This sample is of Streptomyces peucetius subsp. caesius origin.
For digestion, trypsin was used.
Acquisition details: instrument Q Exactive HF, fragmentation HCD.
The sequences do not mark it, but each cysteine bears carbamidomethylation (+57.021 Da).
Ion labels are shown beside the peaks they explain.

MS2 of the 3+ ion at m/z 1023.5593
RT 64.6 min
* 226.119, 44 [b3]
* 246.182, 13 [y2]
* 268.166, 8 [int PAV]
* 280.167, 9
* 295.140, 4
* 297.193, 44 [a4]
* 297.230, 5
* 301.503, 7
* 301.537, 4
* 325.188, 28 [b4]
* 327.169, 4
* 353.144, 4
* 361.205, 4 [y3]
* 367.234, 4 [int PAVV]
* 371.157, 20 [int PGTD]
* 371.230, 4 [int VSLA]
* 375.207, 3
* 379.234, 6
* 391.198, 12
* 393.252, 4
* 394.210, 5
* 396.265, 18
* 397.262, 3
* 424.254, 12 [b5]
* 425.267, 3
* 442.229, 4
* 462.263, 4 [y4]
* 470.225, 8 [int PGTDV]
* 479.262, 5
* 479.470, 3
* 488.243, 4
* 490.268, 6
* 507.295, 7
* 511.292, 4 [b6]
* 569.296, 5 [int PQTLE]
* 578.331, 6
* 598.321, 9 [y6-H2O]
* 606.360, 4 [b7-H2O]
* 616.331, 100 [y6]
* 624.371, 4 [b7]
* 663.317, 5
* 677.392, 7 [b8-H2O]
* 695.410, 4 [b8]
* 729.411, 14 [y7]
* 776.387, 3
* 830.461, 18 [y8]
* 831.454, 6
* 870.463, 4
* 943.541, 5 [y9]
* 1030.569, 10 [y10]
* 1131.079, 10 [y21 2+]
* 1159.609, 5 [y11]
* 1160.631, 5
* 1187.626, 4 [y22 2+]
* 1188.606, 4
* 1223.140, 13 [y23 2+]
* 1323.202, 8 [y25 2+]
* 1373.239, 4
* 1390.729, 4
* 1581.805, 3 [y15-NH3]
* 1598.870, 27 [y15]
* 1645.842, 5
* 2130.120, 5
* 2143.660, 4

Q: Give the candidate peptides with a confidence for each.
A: GPAVVSLAIFNEGSKPQTLESITLPGTDVK (0.99)

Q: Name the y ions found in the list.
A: y2, y3, y4, y6, y7, y8, y9, y10, y11, y15, y21, y22, y23 and y25.

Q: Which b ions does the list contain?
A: b3, b4, b5, b6, b7 and b8.

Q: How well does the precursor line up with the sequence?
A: The error is +3.9 ppm, given a calculated m/z of 1023.5553.

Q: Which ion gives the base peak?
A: m/z 616.331 is due to y6, that is, the last 6 residues (PGTDVK), charge 1+.